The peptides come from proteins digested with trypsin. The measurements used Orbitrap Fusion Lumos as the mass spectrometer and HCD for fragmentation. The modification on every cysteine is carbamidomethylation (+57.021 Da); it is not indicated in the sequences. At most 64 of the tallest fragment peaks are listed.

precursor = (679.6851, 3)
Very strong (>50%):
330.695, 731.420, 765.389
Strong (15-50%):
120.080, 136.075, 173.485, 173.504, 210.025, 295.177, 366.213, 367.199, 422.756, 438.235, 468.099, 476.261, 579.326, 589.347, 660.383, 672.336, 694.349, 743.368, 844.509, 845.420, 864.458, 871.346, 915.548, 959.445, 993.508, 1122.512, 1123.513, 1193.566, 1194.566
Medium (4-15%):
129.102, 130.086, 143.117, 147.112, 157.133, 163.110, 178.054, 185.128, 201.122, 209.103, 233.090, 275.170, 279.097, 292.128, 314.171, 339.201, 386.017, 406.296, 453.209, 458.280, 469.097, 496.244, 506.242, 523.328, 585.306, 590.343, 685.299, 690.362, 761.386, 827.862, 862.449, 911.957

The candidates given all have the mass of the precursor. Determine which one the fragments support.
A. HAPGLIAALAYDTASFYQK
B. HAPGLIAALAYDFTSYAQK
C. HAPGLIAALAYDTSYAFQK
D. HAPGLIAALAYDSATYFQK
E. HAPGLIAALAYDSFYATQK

A fits best. For the b and y ions, the match counts are 20 for A, 17 for B, 18 for C, 18 for D and 17 for E.

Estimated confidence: 99%
Assigned peaks: 147.11 (y1), 275.17 (y2), 438.24 (y3), 585.31 (y4), 672.34 (y5), 743.37 (y6), 959.45 (y8), 1122.51 (y9), 209.10 (b2), 476.26 (b5), 589.35 (b6), 295.18 (b6^2), 660.38 (b7), 330.70 (b7^2), 731.42 (b8), 366.21 (b8^2), 844.51 (b9), 422.76 (b9^2), 915.55 (b10), 458.28 (b10^2), 129.10 (y1-18), 130.09 (y1-17), 157.13 (internal IA-28), 185.13 (internal IA), 279.10 (internal YD), 292.13 (internal YQ), 339.20 (internal APGL), 523.33 (internal PGLIAA), 120.08 (imm(F)), 136.08 (imm(Y)), 1123.51 (y9 isotope)